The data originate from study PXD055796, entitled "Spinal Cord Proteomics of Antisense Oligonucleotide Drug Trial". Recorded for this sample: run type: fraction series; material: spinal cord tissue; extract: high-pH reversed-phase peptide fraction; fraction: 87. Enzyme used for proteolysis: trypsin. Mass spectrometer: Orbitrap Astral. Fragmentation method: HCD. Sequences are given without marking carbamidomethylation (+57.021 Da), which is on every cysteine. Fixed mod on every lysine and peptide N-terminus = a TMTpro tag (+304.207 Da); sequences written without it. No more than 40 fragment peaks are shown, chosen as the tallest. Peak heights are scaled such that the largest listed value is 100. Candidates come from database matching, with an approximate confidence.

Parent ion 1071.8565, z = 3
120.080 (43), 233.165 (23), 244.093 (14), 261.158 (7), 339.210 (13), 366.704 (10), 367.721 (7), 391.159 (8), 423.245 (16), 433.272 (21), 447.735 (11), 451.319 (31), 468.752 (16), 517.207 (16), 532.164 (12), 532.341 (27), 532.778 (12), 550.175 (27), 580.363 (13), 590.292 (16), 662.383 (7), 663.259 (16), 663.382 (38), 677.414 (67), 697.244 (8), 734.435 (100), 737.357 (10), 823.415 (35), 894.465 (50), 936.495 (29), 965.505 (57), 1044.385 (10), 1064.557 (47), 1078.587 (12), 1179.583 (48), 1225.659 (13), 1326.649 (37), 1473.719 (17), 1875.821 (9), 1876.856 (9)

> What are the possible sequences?
QVMCLQDFFGDDDIFIACGPEK
Estimated probability: 99%

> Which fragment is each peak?
120.080 F immonium, 233.165 int IF-CO, 244.093 int QD, 261.158 int IF, 339.210 y3²⁺, 367.721 y4²⁺, 391.159 int QDF, 433.272 b1, 447.735 y5²⁺, 451.319 y1, 517.207 int CLQD, 532.341 b2, 580.363 y2, 663.382 b3, 677.414 y3, 734.435 y4, 823.415 b4, 894.465 y5, 936.495 b5, 965.505 y6, 1064.557 b6, 1078.587 y7, 1179.583 b7, 1225.659 y8, 1326.649 b8, 1473.719 b9, 1875.821 b13

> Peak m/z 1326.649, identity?
The peak at m/z 1326.649 comes from b8, that is, the first 8 residues (QVMCLQDF), charge 1+.